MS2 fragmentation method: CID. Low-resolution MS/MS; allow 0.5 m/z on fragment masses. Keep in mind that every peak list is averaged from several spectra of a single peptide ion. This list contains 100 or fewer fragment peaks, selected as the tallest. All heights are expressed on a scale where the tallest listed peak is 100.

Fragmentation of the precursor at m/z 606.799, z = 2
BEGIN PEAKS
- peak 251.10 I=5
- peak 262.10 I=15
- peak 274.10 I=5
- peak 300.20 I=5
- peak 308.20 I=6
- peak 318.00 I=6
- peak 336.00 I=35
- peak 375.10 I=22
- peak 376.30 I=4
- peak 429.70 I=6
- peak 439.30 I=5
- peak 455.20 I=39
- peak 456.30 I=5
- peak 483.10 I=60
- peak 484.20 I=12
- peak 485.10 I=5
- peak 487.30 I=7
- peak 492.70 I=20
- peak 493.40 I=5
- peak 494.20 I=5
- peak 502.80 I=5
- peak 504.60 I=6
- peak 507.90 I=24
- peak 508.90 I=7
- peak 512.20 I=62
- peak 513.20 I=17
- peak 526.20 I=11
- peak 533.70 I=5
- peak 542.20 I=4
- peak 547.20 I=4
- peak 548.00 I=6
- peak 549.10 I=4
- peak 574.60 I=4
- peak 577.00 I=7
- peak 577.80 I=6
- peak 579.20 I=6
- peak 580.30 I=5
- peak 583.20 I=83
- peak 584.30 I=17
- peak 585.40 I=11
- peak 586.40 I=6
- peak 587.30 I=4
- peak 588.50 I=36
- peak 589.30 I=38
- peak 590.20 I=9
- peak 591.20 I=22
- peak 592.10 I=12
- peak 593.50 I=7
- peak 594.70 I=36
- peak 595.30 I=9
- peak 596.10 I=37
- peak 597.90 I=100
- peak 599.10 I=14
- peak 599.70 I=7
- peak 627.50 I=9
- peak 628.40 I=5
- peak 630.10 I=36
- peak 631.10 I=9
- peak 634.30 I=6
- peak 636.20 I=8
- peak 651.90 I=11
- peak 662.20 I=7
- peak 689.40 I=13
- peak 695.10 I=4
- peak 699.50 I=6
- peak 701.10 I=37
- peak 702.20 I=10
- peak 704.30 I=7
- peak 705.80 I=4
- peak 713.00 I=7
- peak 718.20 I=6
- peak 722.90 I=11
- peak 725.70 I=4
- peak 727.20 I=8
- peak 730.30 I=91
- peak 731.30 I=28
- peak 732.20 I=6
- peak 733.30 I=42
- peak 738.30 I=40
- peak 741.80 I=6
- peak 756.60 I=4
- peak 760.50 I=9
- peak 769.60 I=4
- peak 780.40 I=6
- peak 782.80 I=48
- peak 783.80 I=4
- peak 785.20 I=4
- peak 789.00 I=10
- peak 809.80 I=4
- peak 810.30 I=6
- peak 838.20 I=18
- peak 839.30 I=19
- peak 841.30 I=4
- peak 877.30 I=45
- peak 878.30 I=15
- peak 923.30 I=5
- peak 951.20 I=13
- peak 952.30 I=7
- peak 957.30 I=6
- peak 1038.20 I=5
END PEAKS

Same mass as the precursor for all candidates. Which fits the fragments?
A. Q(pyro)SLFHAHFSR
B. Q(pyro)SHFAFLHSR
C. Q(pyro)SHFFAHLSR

Q(pyro)SHFFAHLSR, listed as C.

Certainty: high, 99%
Matched peaks: {"262.10": "y_2", "375.10": "y_3", "512.20": "y_4", "583.20": "y_5", "730.30": "y_6", "877.30": "y_7", "507.90": "y_8 2+", "336.00": "b_3", "483.10": "b_4", "630.10": "b_5", "701.10": "b_6", "838.20": "b_7", "951.20": "b_8", "494.20": "y_4-H2O", "318.00": "b_3-H2O", "923.30": "a_8", "597.90": "precursor-H2O 2+", "376.30": "y_3 13C", "484.20": "b_4 13C", "513.20": "y_4 13C", "584.30": "y_5 13C", "631.10": "b_5 13C", "702.20": "b_6 13C", "731.30": "y_6 13C", "878.30": "y_7 13C", "952.30": "b_8 13C"}